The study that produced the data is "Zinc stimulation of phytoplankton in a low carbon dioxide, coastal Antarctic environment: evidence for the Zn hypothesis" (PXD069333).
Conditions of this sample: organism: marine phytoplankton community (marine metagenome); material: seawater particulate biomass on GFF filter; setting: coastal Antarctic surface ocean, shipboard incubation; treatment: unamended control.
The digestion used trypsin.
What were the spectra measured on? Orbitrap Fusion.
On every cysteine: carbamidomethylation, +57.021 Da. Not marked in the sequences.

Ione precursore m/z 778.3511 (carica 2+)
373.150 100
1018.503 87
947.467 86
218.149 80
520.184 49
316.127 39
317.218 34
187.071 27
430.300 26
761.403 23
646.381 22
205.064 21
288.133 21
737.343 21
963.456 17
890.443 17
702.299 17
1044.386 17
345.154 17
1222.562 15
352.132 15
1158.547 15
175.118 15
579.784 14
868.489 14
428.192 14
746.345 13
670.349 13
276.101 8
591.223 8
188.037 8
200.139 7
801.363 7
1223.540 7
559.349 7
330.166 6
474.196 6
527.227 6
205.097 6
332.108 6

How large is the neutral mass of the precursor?
1554.688 Da, from (m/z − 1.00728) × 2.

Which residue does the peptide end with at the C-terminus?
K = lysine.

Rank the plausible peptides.
EGFGM[+15.9949]AGEDSELVAK (prob. 0.99)

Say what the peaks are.
187.071 (b2) | 200.139 (y2-H2O) | 205.064 (internal GM[+15.9949]) | 205.097 (internal GF) | 218.149 (y2) | 276.101 (internal GM[+15.9949]A) | 316.127 (b3-H2O) | 317.218 (y3) | 330.166 (internal SEL) | 332.108 (internal EDS) | 352.132 (internal FGM[+15.9949]) | 373.150 (b4-H2O) | 430.300 (y4) | 474.196 (b5-CH4SO) | 520.184 (b5-H2O) | 559.349 (y5) | 591.223 (b6-H2O) | 646.381 (y6) | 746.345 (parent-CH4SO 2+) | 761.403 (y7) | 890.443 (y8) | 947.467 (y9) | 1018.503 (y10) | 1222.562 (y12)